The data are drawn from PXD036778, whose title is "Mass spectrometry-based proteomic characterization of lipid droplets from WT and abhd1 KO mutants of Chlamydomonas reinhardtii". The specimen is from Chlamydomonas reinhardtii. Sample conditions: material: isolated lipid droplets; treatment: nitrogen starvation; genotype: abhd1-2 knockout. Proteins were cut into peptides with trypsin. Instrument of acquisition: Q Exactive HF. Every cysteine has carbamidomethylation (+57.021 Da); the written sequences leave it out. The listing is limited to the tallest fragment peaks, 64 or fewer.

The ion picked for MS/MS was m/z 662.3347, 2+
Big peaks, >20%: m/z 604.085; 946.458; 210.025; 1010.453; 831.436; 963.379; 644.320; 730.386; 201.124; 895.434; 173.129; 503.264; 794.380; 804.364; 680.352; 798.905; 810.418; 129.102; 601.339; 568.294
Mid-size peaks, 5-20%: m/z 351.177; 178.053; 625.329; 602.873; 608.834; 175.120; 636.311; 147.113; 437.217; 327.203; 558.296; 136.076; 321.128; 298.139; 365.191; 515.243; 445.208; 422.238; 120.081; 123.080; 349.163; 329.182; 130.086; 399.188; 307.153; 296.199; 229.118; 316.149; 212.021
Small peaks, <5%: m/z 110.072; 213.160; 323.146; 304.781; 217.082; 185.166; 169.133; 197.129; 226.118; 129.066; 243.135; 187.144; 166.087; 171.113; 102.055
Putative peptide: ISLDTNLCM(ox)IK
Certainty: 99%
Calculated mass: 1322.6574 Da | Mass error: -1.9 ppm | Explained intensity: 45% | Cleavages seen: 6 of 10 | Order not shown by the fragments: I1-S2, L7-I10
Peaks accounted for: 147.113 -> y1; 680.352 -> y5; 794.380 -> y6; 895.434 -> y7; 1010.453 -> y8; 201.124 -> b2; 644.320 -> b6; 129.102 -> y1-H2O; 130.086 -> y1-NH3; 503.264 -> y4-CH4SO; 730.386 -> y6-CH4SO; 831.436 -> y7-CH4SO; 946.458 -> y8-CH4SO; 296.199 -> b3-H2O; 173.129 -> a2; 298.139 -> int SLD-H2O; 316.149 -> int SLD; 329.182 -> int TNL